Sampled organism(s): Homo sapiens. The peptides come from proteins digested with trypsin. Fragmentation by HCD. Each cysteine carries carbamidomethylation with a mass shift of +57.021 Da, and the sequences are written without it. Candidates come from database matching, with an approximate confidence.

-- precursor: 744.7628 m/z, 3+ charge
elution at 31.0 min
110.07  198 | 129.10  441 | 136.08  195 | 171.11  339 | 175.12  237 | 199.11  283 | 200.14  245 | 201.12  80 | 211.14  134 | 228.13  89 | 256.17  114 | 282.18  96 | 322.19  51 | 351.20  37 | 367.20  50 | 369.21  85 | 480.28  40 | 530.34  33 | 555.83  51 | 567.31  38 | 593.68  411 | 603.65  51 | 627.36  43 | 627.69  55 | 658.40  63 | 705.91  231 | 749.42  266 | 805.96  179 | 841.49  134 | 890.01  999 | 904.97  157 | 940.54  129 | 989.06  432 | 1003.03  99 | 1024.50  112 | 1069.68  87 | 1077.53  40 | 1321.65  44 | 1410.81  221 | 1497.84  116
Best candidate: AALPTPALSPEDKAVLQNLKR
Estimated confidence: confident, 99%
Theoretical neutral mass: 2231.2638 Da
Error: +1.3 ppm
Cleavages seen: 11 of 20
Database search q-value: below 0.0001
From protein: Tyrosine-protein phosphatase non-receptor type 23 (PTPN23, Q9H3S7)
Position in protein: 538-558
Organism: Homo sapiens
Precursor neutral mass: 2231.267 Da
Stretches of unproven order: A1-L3, P10-D12, K13-L16, N18-K20
Labelled peaks: 175.12 -> y1, 530.34 -> y4, 658.40 -> y5, 1069.68 -> y9, 1410.81 -> y12, 705.91 -> y12^2+, 1497.84 -> y13, 749.42 -> y13^2+, 805.96 -> y14^2+, 841.49 -> y15^2+, 890.01 -> y16^2+, 940.54 -> y17^2+, 989.06 -> y18^2+, 256.17 -> b3, 200.14 -> y3-NH3^2+, 171.11 -> internal AV, 199.11 -> internal PT, 201.12 -> internal LS, 211.14 -> internal LP, 228.13 -> internal NL, 282.18 -> internal ALP, 367.20 -> internal PTPA, 369.21 -> internal PALS, 480.28 -> internal PTPAL, 567.31 -> internal PTPALS